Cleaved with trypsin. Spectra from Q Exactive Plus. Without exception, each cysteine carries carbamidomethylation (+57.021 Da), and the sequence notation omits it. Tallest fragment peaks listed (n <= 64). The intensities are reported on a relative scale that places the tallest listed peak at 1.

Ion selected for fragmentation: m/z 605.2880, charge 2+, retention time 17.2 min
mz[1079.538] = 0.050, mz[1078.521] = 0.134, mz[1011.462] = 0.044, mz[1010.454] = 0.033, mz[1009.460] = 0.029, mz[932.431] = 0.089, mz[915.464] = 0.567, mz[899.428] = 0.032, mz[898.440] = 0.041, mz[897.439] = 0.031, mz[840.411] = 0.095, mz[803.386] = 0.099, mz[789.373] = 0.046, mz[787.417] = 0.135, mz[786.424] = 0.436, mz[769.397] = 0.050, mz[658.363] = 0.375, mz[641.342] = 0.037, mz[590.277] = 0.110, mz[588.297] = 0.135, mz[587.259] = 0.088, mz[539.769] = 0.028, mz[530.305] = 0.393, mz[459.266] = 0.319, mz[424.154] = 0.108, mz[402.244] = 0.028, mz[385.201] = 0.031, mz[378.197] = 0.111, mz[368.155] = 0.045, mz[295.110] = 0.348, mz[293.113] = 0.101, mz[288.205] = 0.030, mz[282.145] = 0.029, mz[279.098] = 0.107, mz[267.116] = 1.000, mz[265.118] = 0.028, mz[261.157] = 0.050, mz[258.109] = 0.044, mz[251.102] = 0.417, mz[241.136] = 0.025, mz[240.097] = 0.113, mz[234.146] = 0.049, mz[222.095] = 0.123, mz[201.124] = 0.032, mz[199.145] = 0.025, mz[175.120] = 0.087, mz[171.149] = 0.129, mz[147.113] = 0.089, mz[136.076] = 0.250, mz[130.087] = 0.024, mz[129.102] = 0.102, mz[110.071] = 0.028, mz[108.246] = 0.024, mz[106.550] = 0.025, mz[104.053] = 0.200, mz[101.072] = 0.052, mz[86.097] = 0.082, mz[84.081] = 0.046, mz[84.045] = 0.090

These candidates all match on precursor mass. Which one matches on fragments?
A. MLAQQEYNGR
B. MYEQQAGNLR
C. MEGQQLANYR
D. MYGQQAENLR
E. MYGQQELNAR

The peptide is MYEQQAGNLR (B). Matched b and y ions: 3 for A, 12 for B, 3 for C, 7 for D and 5 for E.

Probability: 99%
Fragment assignments:
ion	m/z
a2	267.116
y8	915.464
y7	786.424
y5	530.305
y6	658.363
b2	295.110
y4	459.266
immonium Y	136.076
immonium M	104.053
y9	1078.521
int(EQ-H2O)	240.097
b3	424.154
int(YE)	293.113
immonium E-H2O	84.045
y1	175.120
immonium L/I	86.097
immonium Q	101.072
y7-NH3	769.397
int(EQ)	258.109
y8-NH3	898.440
y6-NH3	641.342
y8-H2O	897.439
y7-NH3^2+	385.201
y2	288.205
y3	402.244
int(YE-CO)	265.118
y9^2+	539.769